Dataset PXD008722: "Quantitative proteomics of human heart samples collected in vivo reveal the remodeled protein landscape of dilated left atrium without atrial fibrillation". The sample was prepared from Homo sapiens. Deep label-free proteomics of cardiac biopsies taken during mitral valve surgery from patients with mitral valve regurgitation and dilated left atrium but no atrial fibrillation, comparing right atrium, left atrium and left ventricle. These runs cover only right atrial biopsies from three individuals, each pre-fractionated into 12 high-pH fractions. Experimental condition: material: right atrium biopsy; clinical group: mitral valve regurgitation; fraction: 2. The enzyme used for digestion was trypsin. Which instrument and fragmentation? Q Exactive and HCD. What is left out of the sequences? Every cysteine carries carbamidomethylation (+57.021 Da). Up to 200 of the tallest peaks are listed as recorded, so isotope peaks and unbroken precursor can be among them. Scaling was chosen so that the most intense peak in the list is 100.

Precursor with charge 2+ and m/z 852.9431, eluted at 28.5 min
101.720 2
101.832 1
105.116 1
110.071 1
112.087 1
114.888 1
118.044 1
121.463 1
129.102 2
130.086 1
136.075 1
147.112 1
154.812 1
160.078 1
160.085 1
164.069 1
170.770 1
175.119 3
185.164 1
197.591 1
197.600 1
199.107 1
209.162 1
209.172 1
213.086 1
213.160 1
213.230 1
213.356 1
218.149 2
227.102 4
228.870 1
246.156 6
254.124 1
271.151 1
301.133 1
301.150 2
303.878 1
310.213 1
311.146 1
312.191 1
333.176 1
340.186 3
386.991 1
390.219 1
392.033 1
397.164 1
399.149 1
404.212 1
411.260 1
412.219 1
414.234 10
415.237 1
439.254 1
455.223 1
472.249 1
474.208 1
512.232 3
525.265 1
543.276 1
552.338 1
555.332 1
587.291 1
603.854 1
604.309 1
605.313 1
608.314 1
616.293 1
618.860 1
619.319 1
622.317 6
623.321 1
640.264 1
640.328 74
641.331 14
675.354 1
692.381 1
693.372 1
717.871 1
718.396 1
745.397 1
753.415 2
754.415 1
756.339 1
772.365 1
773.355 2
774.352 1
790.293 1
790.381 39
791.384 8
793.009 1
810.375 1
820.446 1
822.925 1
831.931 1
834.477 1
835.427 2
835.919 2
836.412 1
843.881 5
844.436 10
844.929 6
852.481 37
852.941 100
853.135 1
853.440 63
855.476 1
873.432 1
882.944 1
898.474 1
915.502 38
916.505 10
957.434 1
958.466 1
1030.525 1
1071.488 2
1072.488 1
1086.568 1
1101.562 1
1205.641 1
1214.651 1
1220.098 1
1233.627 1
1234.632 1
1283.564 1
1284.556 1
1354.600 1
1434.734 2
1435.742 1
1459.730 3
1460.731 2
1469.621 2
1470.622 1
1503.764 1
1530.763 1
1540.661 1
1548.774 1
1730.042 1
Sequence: NRGYLADPAKFPEAR 0.99
Formula: C76H117N23O22; Error: -1.6 ppm; Share of listed intensity explained: 60%; Bond coverage: 10 of 14; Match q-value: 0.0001
Fragment assignments:
immonium R-NH3: 112.087
immonium Y: 136.075
y1: 175.119
internal-PE-CO: 199.107
internal-DP: 213.086
internal-PE: 227.102
y2: 246.156
b2-NH3: 254.124
b2: 271.151
b3-NH3: 311.146
internal-DPAK: 412.219
y4-NH3: 455.223
y4: 472.249
b4-NH3: 474.208
b5-NH3: 587.291
b11-H2O²⁺: 608.314
y5: 619.319
b6: 675.354
y13²⁺: 717.871
b7-H2O: 772.365
b7-NH3: 773.355
b7-NH3 iso1: 774.352
b7: 790.381
b7 iso1: 791.384
precursor-NH3²⁺: 844.436
precursor²⁺: 852.941
precursor²⁺ iso1: 853.440
y8-NH3: 898.474
y8: 915.502
y8 iso1: 916.505
b9: 958.466
y9: 1030.525
b10: 1086.568
y10: 1101.562
a11: 1205.641
y11: 1214.651
b11: 1233.627
b11 iso1: 1234.632
y13: 1434.734
y13 iso1: 1435.742
b13: 1459.730
b13 iso1: 1460.731
b14: 1530.763